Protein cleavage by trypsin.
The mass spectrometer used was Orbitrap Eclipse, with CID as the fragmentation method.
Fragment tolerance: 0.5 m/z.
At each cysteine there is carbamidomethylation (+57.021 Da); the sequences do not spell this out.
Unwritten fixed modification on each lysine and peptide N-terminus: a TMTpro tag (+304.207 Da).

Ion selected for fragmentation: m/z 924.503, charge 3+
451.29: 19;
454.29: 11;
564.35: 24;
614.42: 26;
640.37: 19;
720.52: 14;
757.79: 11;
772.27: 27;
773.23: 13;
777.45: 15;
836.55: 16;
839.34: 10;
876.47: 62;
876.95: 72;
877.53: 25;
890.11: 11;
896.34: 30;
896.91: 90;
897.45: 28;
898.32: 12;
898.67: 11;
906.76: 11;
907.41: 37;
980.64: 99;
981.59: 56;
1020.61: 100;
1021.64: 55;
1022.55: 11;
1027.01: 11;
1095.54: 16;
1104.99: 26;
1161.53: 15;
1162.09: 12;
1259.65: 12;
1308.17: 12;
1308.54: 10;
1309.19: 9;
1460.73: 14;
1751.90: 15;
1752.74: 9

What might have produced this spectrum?
STFPVAIPGHSDYDPYGVLK
Confidence in the match: 99%

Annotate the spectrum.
[(451.29, "y1"), (454.29, "b6 2+"), (564.35, "y2"), (640.37, "b3"), (720.52, "y4"), (757.79, "b12 2+"), (836.55, "b5"), (839.34, "b13 2+"), (876.47, "y13 2+"), (896.91, "b14 2+"), (907.41, "b6"), (980.64, "y6"), (981.59, "y6 isotope"), (1020.61, "b7"), (1021.64, "b7 isotope"), (1095.54, "y7"), (1104.99, "b18 2+"), (1161.53, "b19 2+"), (1460.73, "y10"), (1751.90, "y13"), (1752.74, "y13 isotope")]

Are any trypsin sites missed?
Missed cleavages: none.

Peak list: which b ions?
b3, b5, b6, b7, b12, b13, b14, b18 and b19.